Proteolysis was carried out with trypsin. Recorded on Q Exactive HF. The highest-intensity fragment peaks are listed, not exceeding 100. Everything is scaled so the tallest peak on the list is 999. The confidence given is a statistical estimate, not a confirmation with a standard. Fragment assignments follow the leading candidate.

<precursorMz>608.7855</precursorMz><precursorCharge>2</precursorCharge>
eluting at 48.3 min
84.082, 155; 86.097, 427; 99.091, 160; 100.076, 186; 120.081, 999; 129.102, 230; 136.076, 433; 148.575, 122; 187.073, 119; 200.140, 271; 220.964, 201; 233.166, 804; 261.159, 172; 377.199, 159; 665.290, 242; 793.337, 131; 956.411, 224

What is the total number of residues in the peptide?
Peptide length = 9 residues.

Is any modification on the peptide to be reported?
Yes. What should be reported: carbamidomethylation on C5.

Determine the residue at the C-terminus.
K, lysine.

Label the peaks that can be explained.
y3 +TEK 377.199 | y5 +C(cam)Q 665.290 | y7 +YQ 956.411 | b2 +FL 261.159 | y1-H2O 129.102 | a2 233.166 | Imm-K-NH3 84.082 | Imm-L/I 86.097 | Imm-F 120.081 | Imm-Y 136.076

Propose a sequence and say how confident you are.
FLYQC(cam)QTEK
Conf.: very high

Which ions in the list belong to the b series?
b2.

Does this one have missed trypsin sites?
It has none.

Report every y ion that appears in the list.
y3, y5 and y7.

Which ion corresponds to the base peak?
That peak, m/z 120.081, is Imm-F: the immonium ion of phenylalanine.